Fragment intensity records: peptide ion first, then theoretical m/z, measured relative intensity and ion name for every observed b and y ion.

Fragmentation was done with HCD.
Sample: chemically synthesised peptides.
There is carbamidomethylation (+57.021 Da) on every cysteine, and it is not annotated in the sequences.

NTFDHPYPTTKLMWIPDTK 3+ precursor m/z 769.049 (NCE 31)
147.113	182 [y1]
216.098	160 [b2]
248.160	854 [y2]
460.240	999 [y4]
478.193	25 [b4]
566.315	19 [y9^2+]
573.324	150 [y5]
615.252	183 [b5]
651.809	18 [b11^2+]
708.351	168 [b12^2+]
712.305	17 [b6]
715.889	96 [y12^2+]
759.404	275 [y6]
773.872	58 [b13^2+]
845.947	95 [y14^2+]
866.911	23 [b14^2+]
875.368	190 [b7]
890.444	263 [y7]
923.453	29 [b15^2+]
1003.528	151 [y8]
1029.493	55 [b17^2+]
1073.469	32 [b9]
1174.516	106 [b10]
1302.611	30 [b11]

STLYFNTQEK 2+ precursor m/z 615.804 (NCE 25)
147.113	48 [y1]
189.087	403 [b2]
276.155	53 [y2]
302.171	312 [b3]
383.690	13 [y6^2+]
404.214	51 [y3]
465.234	124 [b4]
505.262	109 [y4]
521.764	251 [y8^2+]
572.288	26 [y9^2+]
612.303	20 [b5]
619.305	327 [y5]
726.346	5 [b6]
766.373	999 [y6]
827.393	4 [b7]
929.436	952 [y7]
955.452	5 [b8]
1042.520	348 [y8]
1084.495	5 [b9]
1143.568	3 [y9]

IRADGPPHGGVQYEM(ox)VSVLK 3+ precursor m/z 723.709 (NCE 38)
147.113	304 [y1]
260.197	262 [y2]
270.192	25 [b2]
305.669	430 [b6^2+]
354.195	53 [b7^2+]
359.265	56 [y3]
422.725	167 [b8^2+]
446.297	106 [y4]
451.236	172 [b9^2+]
456.257	466 [b4]
479.746	355 [b10^2+]
513.278	999 [b5]
529.281	262 [b11^2+]
545.366	63 [y5]
593.310	556 [b12^2+]
610.331	187 [b6]
674.841	280 [b13^2+]
707.383	54 [b7]
739.363	426 [b14^2+]
812.880	146 [b15^2+]
844.442	181 [b8]
862.415	26 [b16^2+]
901.464	52 [b9]
958.485	23 [b10]
984.507	19 [y8]
1057.554	78 [b11]
1185.612	67 [b12]
1325.677	18 [y12]

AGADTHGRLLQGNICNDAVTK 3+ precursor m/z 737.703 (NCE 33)
129.066	247 [b2]
147.113	427 [y1]
200.103	158 [b3]
248.160	999 [y2]
315.130	145 [b4]
347.229	190 [y3]
383.683	330 [b8^2+]
416.178	52 [b5]
418.266	295 [y4]
440.225	259 [b9^2+]
460.729	30 [y8^2+]
496.767	191 [b10^2+]
533.293	80 [y5]
553.237	126 [b6]
560.797	242 [b11^2+]
589.307	149 [b12^2+]
610.258	39 [b7]
646.329	782 [b13^2+]
647.336	308 [y6]
702.871	296 [b14^2+]
766.359	152 [b8]
782.886	111 [b15^2+]
807.367	411 [y7]
829.936	287 [y15^2+]
839.908	64 [b16^2+]
879.443	192 [b9]
897.421	559 [b17^2+]
898.465	608 [y16^2+]
920.451	132 [y8]
932.940	246 [b18^2+]
948.989	133 [y17^2+]
982.474	45 [b19^2+]
992.527	218 [b10]
1006.503	95 [y18^2+]
1034.494	55 [y9]
1042.021	45 [y19^2+]
1091.515	186 [y10]
1120.586	153 [b11]
1177.607	79 [b12]
1219.574	46 [y11]
1291.650	126 [b13]
1404.734	74 [b14]

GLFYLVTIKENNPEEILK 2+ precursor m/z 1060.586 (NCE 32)
147.113	243 [y1]
260.197	303 [y2]
318.181	720 [b3]
373.281	204 [y3]
481.245	473 [b4]
594.329	345 [b5]
728.419	414 [y6]
956.505	242 [y8]
1085.547	380 [y9]
1213.642	710 [y10]
1326.726	320 [y11]
1427.774	999 [y12]
1526.842	658 [y13]

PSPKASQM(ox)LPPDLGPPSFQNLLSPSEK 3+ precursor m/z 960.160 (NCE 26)
147.113	42 [y1]
185.092	55 [b2]
363.187	32 [y3]
410.240	27 [b4]
422.205	32 [b8^2+]
460.240	390 [y4]
478.747	77 [b9^2+]
527.273	96 [b10^2+]
547.272	297 [y5]
633.313	107 [b12^2+]
660.356	89 [y6]
673.851	40 [y12^2+]
689.855	101 [b13^2+]
718.366	171 [b14^2+]
722.378	999 [y13^2+]
750.888	188 [y14^2+]
766.893	150 [b15^2+]
807.430	60 [y15^2+]
843.403	60 [b8]
913.470	44 [y17^2+]
956.487	545 [b9]
961.997	724 [y18^2+]
1015.542	85 [y9]
1053.520	31 [b20^2+]
1053.540	31 [b10]
1162.610	62 [y10]
1210.120	51 [b23^2+]
1249.642	62 [y11]
1265.620	78 [b12]
1346.695	172 [y12]
1347.694	162 [y25^2+]
1378.703	67 [b13]
1435.725	156 [b14]
1443.748	169 [y13]
1500.769	140 [y14]
1613.853	46 [y15]

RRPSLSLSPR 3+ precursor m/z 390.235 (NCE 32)
136.589	15 [y2^2+]
157.108	165 [b2^2+]
175.119	469 [y1]
180.106	17 [y3^2+]
236.648	23 [y4^2+]
249.151	116 [b4^2+]
272.172	294 [y2]
280.164	35 [y5^2+]
305.693	48 [b5^2+]
313.210	47 [b2]
349.209	262 [b6^2+]
359.204	732 [y3]
405.751	258 [b7^2+]
410.262	24 [b3]
428.748	33 [y8^2+]
449.267	708 [b8^2+]
472.288	524 [y4]
497.294	23 [b4]
497.793	128 [b9^2+]
506.799	294 [y9^2+]
559.320	999 [y5]
610.378	22 [b5]
672.404	129 [y6]
697.410	17 [b6]
759.436	73 [y7]
810.494	27 [b7]
856.489	204 [y8]

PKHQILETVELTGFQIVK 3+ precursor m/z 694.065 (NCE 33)
147.113	955 [y1]
226.155	183 [b2]
246.181	222 [y2]
359.265	278 [y3]
474.269	307 [b8^2+]
487.324	264 [y4]
523.803	191 [b9^2+]
588.325	475 [b10^2+]
604.357	217 [b5]
634.392	233 [y5]
644.867	113 [b11^2+]
691.414	795 [y6]
717.441	232 [b6]
792.461	999 [y7]
905.545	797 [y8]
947.531	281 [b8]
1034.588	661 [y9]

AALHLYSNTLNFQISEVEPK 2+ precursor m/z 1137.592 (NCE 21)
244.166	865 [y2]
373.208	291 [y3]
393.224	715 [b4]
506.309	999 [b5]
669.372	594 [b6]
688.351	361 [y6]
756.404	162 [b7]
801.435	187 [y7]
870.447	168 [b8]
971.495	169 [b9]
1010.013	383 [y17^2+]
1066.555	528 [y18^2+]
1076.562	206 [y9]
1084.579	284 [b10]
1190.605	321 [y10]
1198.621	237 [b11]
1303.689	213 [y11]
1345.690	182 [b12]
1518.780	179 [y13]
1605.812	549 [y14]
1768.875	667 [y15]
1881.959	240 [y16]
1901.976	248 [b17]

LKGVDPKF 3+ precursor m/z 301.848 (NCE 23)
166.086	79 [y1]
196.121	208 [y3^2+]
242.186	50 [b2]
253.634	63 [y4^2+]
257.155	232 [b5^2+]
294.181	186 [y2]
299.208	29 [b3]
369.729	5 [b7^2+]
391.234	999 [y3]
395.727	249 [y7^2+]
398.276	103 [b4]
506.261	64 [y4]
513.303	66 [b5]
662.351	28 [y6]

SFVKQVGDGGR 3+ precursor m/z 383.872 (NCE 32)
145.085	20 [y3^2+]
175.119	141 [y1]
202.598	54 [y4^2+]
231.109	18 [y5^2+]
232.140	51 [y2]
235.108	261 [b2]
280.643	4 [y6^2+]
289.162	999 [y3]
295.668	5 [b5^2+]
334.176	55 [b3]
345.203	9 [b6^2+]
404.189	362 [y4]
408.720	205 [y8^2+]
458.254	36 [y9^2+]
461.210	775 [y5]
462.271	22 [b4]
531.788	8 [y10^2+]
560.279	412 [y6]
590.330	159 [b5]
688.337	421 [y7]
816.432	37 [y8]

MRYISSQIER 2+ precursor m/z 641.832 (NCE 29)
175.119	999 [y1]
288.149	319 [b2]
451.212	37 [b3]
564.296	65 [b4]
576.312	122 [y9^2+]
632.336	147 [y5]
651.328	59 [b5]
719.368	496 [y6]
832.452	381 [y7]
866.419	349 [b7]
979.503	289 [b8]
995.516	991 [y8]
1108.546	767 [b9]

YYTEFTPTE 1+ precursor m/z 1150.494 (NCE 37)
148.060	103 [y1]
249.108	551 [y2]
327.134	773 [b2]
346.161	999 [y3]
428.182	355 [b3]
447.209	169 [y4]
557.224	64 [b4]
704.293	18 [b5]